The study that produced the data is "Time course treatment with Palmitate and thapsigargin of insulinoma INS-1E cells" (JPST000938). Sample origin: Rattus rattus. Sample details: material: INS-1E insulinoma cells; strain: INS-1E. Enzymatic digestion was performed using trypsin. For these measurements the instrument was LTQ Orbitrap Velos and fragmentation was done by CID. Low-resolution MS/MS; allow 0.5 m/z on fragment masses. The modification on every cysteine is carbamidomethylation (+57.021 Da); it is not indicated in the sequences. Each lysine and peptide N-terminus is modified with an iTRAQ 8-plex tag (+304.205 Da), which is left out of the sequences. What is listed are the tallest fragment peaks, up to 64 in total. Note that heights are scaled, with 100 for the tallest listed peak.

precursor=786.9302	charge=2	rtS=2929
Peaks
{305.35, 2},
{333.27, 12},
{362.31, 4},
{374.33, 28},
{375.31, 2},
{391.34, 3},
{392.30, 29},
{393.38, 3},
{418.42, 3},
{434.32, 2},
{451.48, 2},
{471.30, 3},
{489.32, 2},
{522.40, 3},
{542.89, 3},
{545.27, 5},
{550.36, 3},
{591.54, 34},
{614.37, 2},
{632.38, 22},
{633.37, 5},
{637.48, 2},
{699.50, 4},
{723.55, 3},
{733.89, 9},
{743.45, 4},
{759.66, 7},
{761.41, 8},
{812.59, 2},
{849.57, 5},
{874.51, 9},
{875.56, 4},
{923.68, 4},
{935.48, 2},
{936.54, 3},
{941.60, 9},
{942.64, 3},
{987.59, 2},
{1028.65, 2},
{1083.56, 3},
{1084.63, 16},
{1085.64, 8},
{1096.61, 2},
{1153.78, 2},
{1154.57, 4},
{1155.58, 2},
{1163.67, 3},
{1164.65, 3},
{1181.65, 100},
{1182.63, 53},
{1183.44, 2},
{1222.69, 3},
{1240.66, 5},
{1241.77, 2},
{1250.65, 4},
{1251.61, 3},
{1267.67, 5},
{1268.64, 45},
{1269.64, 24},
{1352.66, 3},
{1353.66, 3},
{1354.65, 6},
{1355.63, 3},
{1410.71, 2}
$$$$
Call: SPPLLESPDASR
Estimated confidence: confident
Modifications: only the fixed ones | Theoretical neutral mass: 1571.8462 Da | Precursor error: -0.2 ppm | Share of listed intensity explained: 64% | Source protein: Sorting nexin-17 (Snx17, Q6AYS6) | Location: 415-426 | Neutral mass: 1571.846 Da
Peak identities: y3 333.27; b1 392.30; b1 13C 393.38; b2-H2O 471.30; b2 489.32; y10^2 542.89; y5 545.27; y11^2 591.54; y6-H2O 614.37; y6 632.38; y6 13C 633.37; b4 699.50; y7-H2O 743.45; y7 761.41; b5 812.59; y8 874.51; y8 13C 875.56; b6-H2O 923.68; b6 941.60; b6 13C 942.64; y9 987.59; b7 1028.65; y10 1084.63; y10 13C 1085.64; y11-H2O 1163.67; y11 1181.65; y11 13C 1182.63; b9-H2O 1222.69; b9 1240.66; b9 13C 1241.77